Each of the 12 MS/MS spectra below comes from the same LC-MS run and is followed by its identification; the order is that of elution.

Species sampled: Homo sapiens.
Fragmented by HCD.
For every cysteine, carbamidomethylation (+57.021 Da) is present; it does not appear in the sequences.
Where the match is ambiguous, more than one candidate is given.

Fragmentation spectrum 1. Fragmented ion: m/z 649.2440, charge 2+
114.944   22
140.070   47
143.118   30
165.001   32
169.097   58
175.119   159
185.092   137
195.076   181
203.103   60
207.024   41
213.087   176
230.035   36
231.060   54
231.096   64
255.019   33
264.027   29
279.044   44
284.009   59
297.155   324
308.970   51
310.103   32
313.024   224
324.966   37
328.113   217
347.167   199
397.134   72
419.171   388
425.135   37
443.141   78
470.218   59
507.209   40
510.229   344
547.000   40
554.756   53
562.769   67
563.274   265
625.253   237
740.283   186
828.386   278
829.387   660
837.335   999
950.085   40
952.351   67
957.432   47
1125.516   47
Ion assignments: y1 = 175.119, y3 = 347.167, y4 = 510.229, y5 = 625.253, y6 = 740.283, y7 = 837.335, y7(2+) = 419.171, b2 = 231.096, b2-H2O = 213.087, b3-H2O = 328.113, b4-H2O = 443.141, a2 = 203.103, DD internal = 231.060
Peptide call: ETDDPDDYGDR
Reliability: confident

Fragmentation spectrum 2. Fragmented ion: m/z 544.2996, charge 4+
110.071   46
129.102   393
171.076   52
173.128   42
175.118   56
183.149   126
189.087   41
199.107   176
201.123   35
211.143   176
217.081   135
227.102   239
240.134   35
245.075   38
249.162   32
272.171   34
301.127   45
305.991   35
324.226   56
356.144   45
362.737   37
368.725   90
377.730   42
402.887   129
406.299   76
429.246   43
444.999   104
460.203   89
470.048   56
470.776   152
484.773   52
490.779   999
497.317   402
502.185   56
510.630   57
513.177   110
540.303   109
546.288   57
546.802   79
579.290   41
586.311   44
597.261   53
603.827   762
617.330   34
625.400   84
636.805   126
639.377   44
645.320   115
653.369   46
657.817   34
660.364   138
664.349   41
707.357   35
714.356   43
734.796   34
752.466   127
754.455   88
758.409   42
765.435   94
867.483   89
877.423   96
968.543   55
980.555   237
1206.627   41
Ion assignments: y1 = 175.118, y2 = 272.171, y4 = 497.317, y4(2+) = 249.162, y6 = 754.455, y6(2+) = 377.730, y8 = 980.555, y8(2+) = 490.779, y10(2+) = 603.827, y10(3+) = 402.887, y11(2+) = 660.364, y13(2+) = 765.435, y13(3+) = 510.630, y17(3+) = 653.369, b2 = 217.081, b4 = 460.203, b6 = 645.320, b9 = 968.543, b9(2+) = 484.773, y6-H2O(2+) = 368.725, y9-H2O(2+) = 546.288, a2 = 189.087, PL-CO internal = 183.149, PE-CO internal = 199.107, PL internal = 211.143, PE internal = 227.102, PLL internal = 324.226, EPE internal = 356.144, KDGK internal = 429.246
Peptide call: TDKDGKPLLPEPEEKPKPR
Reliability: confident

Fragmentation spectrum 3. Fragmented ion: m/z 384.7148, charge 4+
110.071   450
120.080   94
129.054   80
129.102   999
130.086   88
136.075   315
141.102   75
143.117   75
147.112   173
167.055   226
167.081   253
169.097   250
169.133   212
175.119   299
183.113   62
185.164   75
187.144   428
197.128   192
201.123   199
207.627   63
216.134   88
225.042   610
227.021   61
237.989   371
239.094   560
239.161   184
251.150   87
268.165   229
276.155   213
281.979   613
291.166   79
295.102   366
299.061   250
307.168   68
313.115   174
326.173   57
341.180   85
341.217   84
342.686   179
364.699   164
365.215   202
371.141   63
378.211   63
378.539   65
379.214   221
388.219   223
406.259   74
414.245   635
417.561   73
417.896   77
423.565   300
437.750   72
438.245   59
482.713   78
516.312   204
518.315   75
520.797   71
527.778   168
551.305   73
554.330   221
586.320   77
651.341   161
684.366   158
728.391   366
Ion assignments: y1 = 147.112, y3 = 291.166, y4 = 388.219, y5 = 516.312, y7 = 728.391, y7(2+) = 364.699, y11(2+) = 586.320, y12(3+) = 423.565, b2 = 169.097, b3 = 268.165, b4 = 365.215, y1-H2O = 129.102, y1-NH3 = 130.086, y6-H2O(2+) = 307.168, y10-H2O(2+) = 527.778, a2 = 141.102, PVE internal = 326.173, KPD internal = 341.180
Peptide call: PAVPVESKPDKPSGK
Reliability: confident

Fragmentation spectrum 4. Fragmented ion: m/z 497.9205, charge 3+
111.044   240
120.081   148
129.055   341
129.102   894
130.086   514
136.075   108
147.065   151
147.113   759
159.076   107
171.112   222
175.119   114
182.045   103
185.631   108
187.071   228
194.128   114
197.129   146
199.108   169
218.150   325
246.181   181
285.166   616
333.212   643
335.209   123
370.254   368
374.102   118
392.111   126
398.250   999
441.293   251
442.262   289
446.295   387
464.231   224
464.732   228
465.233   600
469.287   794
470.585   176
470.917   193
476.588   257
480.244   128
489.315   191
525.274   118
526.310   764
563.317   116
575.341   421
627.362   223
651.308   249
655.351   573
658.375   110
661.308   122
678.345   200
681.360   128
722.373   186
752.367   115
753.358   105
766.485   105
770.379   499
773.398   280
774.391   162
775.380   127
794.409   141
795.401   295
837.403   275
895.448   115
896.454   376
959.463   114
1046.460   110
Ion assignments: y1 = 147.113, y2 = 246.181, y3 = 333.212, y4 = 446.295, y5 = 575.341, y6 = 722.373, y7 = 837.403, b2 = 285.166, b3 = 398.250, b4 = 469.287, b5 = 526.310, b6 = 655.351, b7 = 770.379, b9 = 1046.460, y1-H2O = 129.102, y1-NH3 = 130.086, y6-CH4SO = 658.375, y7-CH4SO = 773.398, y9-CH4SO = 959.463, b7-H2O = 752.367, b7-NH3 = 753.358, a3 = 370.254, a4 = 441.293, p-CH4SO(3+) = 476.588, GE-CO internal = 159.076, GE internal = 187.071, EDM[Oxidation]-H2O internal = 374.102, EDM[Oxidation] internal = 392.111
Peptide call: RQLAGEDM[Oxidation]EISVK
Reliability: confident

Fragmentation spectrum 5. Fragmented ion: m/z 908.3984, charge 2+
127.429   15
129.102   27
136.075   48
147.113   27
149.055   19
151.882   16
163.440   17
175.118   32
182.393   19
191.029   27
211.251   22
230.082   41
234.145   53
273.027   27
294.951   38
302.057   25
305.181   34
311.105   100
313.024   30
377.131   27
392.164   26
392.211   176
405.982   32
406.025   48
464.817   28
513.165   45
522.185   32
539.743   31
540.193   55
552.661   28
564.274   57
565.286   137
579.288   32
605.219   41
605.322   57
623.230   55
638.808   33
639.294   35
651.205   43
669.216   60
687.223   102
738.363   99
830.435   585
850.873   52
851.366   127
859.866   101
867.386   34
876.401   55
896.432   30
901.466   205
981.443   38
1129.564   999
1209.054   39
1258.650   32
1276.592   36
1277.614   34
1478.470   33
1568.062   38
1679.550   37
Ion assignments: y1 = 147.113, y2 = 234.145, y3 = 305.181, y4 = 392.211, y6 = 605.322, y8 = 830.435, y9 = 901.466, y11 = 1129.564, y11(2+) = 565.286, y12 = 1276.592, y12(2+) = 638.808, b4 = 377.131, b5 = 540.193, b6 = 687.223, y1-H2O = 129.102, b5-H2O = 522.185, b6-CH4SO = 623.230, b6-H2O = 669.216, p-CH4SO(2+) = 876.401, YM[Oxidation] internal = 311.105, SDYM[Oxidation] internal = 513.165, PMAPQN internal = 639.294, Imm-Y = 136.075
Peptide call: SSSDYM[Oxidation]PMAPQNVSASK
Reliability: confident

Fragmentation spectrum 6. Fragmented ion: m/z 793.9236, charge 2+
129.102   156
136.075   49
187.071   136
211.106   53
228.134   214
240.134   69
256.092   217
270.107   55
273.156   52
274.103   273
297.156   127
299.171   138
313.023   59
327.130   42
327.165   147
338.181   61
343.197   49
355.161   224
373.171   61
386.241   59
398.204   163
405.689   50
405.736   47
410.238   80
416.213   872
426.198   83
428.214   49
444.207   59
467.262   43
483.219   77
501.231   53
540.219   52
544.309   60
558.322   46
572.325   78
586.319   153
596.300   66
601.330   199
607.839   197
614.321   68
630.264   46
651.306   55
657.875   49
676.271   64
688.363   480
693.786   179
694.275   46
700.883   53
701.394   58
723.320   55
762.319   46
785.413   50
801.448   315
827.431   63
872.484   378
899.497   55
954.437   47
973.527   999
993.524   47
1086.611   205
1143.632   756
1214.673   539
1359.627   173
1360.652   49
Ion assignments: y4 = 416.213, y5 = 544.309, y6 = 601.330, y7 = 688.363, y8 = 801.448, y9 = 872.484, y10 = 973.527, y11 = 1086.611, y12 = 1143.632, y12(2+) = 572.325, y13 = 1214.673, y13(2+) = 607.839, y15(2+) = 700.883, b2 = 187.071, b3 = 274.103, b4 = 373.171, b5 = 444.207, b6 = 501.231, b7 = 614.321, b13(2+) = 586.319, y1-H2O = 129.102, y4-H2O = 398.204, b3-H2O = 256.092, b4-H2O = 355.161, b5-H2O = 426.198, b6-H2O = 483.219, b7-H2O = 596.300, p-NH3(2+) = 785.413, VAG internal = 228.134, PGD internal = 270.107, SGK internal = 273.156, AGIT internal = 343.197, ISGK internal = 386.241
Peptide call: GESVAGITAISGKPGDK
Reliability: confident

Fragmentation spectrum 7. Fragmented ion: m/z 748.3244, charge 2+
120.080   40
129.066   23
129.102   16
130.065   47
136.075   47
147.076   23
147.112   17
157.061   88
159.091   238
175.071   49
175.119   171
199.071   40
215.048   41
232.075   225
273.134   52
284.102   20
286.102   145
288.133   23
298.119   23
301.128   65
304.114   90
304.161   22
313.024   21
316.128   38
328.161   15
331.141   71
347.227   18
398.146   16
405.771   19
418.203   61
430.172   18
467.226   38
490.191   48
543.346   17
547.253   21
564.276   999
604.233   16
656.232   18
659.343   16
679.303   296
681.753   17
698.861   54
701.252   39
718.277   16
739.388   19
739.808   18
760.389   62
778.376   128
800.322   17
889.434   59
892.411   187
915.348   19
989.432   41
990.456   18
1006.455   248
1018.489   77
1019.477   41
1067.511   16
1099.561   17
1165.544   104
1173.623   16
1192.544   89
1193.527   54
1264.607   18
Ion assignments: y1 = 175.119, y2 = 304.161, y3 = 467.226, y4 = 564.276, y5 = 679.303, y6 = 778.376, y7 = 892.411, y8 = 1006.455, y9 = 1192.544, b2 = 175.071, b3 = 304.114, b4 = 490.191, b5 = 604.233, b6 = 718.277, y4-NH3 = 547.253, y8-NH3 = 989.432, b2-H2O = 157.061, b3-H2O = 286.102, b6-NH3 = 701.252, b7-NH3 = 800.322, b8-NH3 = 915.348, a2 = 147.076, p-NH3(2+) = 739.808, WN-CO internal = 273.134, EW-CO internal = 288.133, EW-H2O internal = 298.119, WN internal = 301.128, EW internal = 316.128, NNV internal = 328.161, EWN internal = 430.172, Imm-Y = 136.075, Imm-W = 159.091
Peptide call: SSEWNNVDPYER
Reliability: confident

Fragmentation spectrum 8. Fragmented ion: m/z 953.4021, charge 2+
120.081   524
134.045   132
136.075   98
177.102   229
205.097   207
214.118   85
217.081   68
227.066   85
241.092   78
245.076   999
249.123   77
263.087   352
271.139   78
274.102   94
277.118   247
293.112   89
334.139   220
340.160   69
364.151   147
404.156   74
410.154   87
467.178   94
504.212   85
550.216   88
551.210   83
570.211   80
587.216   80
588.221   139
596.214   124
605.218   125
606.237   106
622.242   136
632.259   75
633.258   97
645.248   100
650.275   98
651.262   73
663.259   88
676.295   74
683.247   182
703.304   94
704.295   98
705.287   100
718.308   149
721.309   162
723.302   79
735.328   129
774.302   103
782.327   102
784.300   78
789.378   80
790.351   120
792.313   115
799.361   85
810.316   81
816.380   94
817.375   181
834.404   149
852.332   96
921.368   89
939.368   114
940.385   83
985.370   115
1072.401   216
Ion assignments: y1 = 134.045, y2 = 263.087, y3 = 410.154, y4 = 467.178, y5 = 596.214, y6 = 683.247, y7 = 784.300, y10 = 985.370, y11 = 1072.401, b2 = 214.118, b3 = 271.139, b6 = 650.275, b7 = 721.309, b8 = 834.404, y2-H2O = 245.076, b4-H2O = 340.160, b5-NH3 = 504.212, b6-H2O = 632.259, b6-NH3 = 633.258, b7-H2O = 703.304, b7-NH3 = 704.295, b8-H2O = 816.380, b8-NH3 = 817.375, GF-CO internal = 177.102, GF internal = 205.097, SE internal = 217.081, FE-CO internal = 249.123, SEG internal = 274.102, FE internal = 277.118, YE internal = 293.112, EGF internal = 334.139, YEA internal = 364.151, Imm-F = 120.081, Imm-Y = 136.075
Peptide call: VNGSYEALSGGSTSEGFED
Reliability: confident

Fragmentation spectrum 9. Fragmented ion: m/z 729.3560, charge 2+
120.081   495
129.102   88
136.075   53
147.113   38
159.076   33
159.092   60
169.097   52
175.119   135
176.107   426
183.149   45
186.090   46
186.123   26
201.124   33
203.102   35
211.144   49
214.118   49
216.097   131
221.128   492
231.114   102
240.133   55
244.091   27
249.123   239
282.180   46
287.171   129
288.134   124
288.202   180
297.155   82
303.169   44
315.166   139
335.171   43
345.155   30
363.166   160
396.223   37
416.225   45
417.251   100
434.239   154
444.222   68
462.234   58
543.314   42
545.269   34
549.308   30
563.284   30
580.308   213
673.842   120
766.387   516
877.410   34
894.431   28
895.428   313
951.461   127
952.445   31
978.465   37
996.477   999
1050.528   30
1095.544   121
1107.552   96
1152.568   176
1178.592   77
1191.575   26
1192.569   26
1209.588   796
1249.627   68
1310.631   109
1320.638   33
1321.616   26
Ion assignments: y1 = 175.119, y2 = 288.202, y4 = 580.308, y5 = 766.387, y6 = 895.428, y7 = 996.477, y8 = 1095.544, y9 = 1152.568, y10 = 1209.588, y11 = 1310.631, b2 = 249.123, b4 = 363.166, b5 = 462.234, b6 = 563.284, y7-H2O = 978.465, y10-H2O = 1191.575, y10-NH3 = 1192.569, b2-H2O = 231.114, b3-H2O = 288.134, b4-H2O = 345.155, b5-H2O = 444.222, b6-H2O = 545.269, a2 = 221.128, a4 = 335.171, a5 = 434.239, TG internal = 159.076, VT internal = 201.124, GGV internal = 214.118, TGG internal = 216.097, TGGV internal = 315.166, Imm-F = 120.081, Imm-Y = 136.075, Imm-W = 159.092
Peptide call: FTGGVTEWYELR
Reliability: confident

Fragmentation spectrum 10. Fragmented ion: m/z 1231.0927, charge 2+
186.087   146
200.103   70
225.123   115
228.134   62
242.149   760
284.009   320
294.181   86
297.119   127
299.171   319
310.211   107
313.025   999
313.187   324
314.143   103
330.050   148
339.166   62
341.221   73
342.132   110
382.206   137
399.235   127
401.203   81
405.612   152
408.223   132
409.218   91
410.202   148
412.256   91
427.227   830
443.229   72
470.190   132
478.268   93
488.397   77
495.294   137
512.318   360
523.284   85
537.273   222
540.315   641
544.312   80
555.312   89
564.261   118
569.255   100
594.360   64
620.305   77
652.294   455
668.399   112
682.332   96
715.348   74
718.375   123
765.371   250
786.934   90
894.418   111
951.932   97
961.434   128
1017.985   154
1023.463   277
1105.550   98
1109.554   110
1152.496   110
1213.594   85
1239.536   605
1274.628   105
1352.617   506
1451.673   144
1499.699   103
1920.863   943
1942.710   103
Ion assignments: y2 = 294.181, y3 = 408.223, y4 = 537.273, y5 = 652.294, y6 = 765.371, y7 = 894.418, y8 = 1023.463, y9 = 1152.496, y10 = 1239.536, y11 = 1352.617, y12 = 1451.673, y16 = 1920.863, b2 = 242.149, b3 = 313.187, b4 = 427.227, b5 = 540.315, y16-H2O(2+) = 951.932, b2-NH3 = 225.123, b4-H2O = 409.218, b4-NH3 = 410.202, b5-NH3 = 523.284, a4 = 399.235, a5 = 512.318, AN internal = 186.087, QA internal = 200.103, NL internal = 228.134, ANL internal = 299.171, QAN internal = 314.143, PDEQ internal = 470.190, PDEQV internal = 569.255
Peptide call: IQANLPDEQVLSEEEIDENFK as its M+1 isotope
Reliability: fairly confident

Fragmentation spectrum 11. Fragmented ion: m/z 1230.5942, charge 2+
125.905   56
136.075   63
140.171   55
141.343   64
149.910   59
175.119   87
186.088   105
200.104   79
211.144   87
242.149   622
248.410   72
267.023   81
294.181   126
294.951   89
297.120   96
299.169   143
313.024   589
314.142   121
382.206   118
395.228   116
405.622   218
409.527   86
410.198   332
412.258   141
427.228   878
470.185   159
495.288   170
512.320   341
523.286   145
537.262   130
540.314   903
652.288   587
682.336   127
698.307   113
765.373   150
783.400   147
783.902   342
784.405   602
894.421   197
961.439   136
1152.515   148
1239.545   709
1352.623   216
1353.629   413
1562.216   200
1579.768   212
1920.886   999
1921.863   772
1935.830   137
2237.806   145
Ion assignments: y2 = 294.181, y4 = 537.262, y5 = 652.288, y6 = 765.373, y7 = 894.421, y9 = 1152.515, y10 = 1239.545, y11 = 1352.623, y13 = 1579.768, y16 = 1920.886, b2 = 242.149, b4 = 427.228, b5 = 540.314, b4-NH3 = 410.198, b5-NH3 = 523.286, a5 = 512.320, AN internal = 186.088, QA internal = 200.104, LP internal = 211.144, ANL internal = 299.169, PDEQ internal = 470.185, PDEQVL internal = 682.336
Peptide call: IQANLPDEQVLSEEEIDENFK
Reliability: confident

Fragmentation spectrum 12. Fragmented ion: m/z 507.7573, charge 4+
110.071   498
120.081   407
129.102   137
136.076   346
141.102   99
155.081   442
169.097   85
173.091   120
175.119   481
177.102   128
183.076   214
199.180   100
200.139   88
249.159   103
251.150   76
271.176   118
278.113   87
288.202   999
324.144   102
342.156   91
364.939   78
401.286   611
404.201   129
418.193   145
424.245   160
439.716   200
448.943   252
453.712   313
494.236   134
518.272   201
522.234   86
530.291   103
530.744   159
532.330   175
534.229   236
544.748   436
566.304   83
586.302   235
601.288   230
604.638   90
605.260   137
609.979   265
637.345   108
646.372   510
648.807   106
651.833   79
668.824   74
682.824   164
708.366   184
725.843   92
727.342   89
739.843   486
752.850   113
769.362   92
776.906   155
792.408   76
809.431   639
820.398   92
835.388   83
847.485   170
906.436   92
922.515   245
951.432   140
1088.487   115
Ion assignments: y1 = 175.119, y2 = 288.202, y3 = 401.286, y4 = 532.330, y5 = 646.372, y6 = 809.431, y7 = 922.515, y8(2+) = 530.291, y10(2+) = 651.833, y12(2+) = 776.906, y12(3+) = 518.272, y14(3+) = 586.302, y15(3+) = 609.979, y2-NH3 = 271.176, y6-NH3 = 792.408, b2-H2O = 183.076, b9-H2O = 951.432, b10-H2O = 1088.487, b10-H2O(2+) = 544.748, b11-H2O(2+) = 601.288, b12-H2O(2+) = 682.824, b13-H2O(2+) = 739.843, a2 = 173.091, HL internal = 251.150, YN internal = 278.113, GFH internal = 342.156, HLNE internal = 494.236, LYNM internal = 522.234, Imm-H = 110.071, Imm-F = 120.081, Imm-Y = 136.076
Peptide call: EAAGFHLNEHLYNMIIR
Reliability: confident